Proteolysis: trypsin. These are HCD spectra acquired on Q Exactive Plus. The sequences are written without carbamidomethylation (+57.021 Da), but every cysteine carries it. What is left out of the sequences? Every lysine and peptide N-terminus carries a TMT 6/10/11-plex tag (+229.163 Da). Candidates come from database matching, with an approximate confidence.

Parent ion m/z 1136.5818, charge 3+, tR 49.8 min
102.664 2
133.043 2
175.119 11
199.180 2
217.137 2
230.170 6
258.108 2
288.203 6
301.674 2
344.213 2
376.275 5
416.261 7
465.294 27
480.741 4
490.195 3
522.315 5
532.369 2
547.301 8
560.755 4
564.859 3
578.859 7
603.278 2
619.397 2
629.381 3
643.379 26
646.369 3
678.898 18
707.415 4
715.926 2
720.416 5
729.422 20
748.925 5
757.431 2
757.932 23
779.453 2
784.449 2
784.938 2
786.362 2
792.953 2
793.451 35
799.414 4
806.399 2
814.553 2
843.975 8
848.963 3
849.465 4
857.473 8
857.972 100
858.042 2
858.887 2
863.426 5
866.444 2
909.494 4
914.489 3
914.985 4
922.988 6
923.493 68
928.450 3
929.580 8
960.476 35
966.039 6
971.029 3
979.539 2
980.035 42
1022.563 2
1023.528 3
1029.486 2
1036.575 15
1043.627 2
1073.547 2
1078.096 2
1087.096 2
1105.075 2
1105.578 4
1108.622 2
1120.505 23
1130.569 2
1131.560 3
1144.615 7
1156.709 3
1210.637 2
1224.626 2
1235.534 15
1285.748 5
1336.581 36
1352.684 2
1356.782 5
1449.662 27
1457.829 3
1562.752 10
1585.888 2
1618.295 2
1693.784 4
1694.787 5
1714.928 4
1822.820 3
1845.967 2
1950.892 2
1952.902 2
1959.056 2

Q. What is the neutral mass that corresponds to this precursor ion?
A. In daltons, 3406.724, from (m/z − 1.00728) × 3.

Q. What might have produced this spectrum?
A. NKLDNIEATGAEMIITDCPGCVMQIR
Match confidence: 0.99

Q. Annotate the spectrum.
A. y1 175.119; y2 288.203; y3 416.261; y4 547.301; y5 646.369; y6 806.399; y7 863.426; y8 960.476; y8++ 480.741; y9 1120.505; y9++ 560.755; y10 1235.534; y11 1336.581; y12 1449.662; y13 1562.752; y14 1693.784; y15 1822.820; y17 1950.892; b1 344.213; b3 814.553; b4 929.580; b4++ 465.294; b5 1043.627; b5++ 522.315; b6 1156.709; b6++ 578.859; b7 1285.748; b7++ 643.379; b8 1356.782; b8++ 678.898; b9 1457.829; b9++ 729.422; b10++ 757.932; b11 1585.888; b11++ 793.451; b12 1714.928; b12++ 857.972; b13 1845.967; b13++ 923.493; b14 1959.056; b14++ 980.035; b15++ 1036.575; b16++ 1087.096; b17++ 1144.615; b18++ 1224.626; b9-H2O++ 720.416; b10-H2O++ 748.925; b11-H2O++ 784.449; b11-NH3++ 784.938; b12-H2O++ 848.963; b12-NH3++ 849.465; b13-H2O++ 914.489; b13-NH3++ 914.985; b14-H2O++ 971.029; b16-H2O++ 1078.096; parent-H2O+++ 1130.569; internal-GAE 258.108; internal-ITDC 490.195; immonium C(cam) 133.043; whole tag 230.170; y14 iso1 1694.787

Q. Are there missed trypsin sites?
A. The peptide has 1, after K2.

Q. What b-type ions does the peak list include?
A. b1, b3, b4, b5, b6, b7, b8, b9, b10, b11, b12, b13, b14, b15, b16, b17 and b18.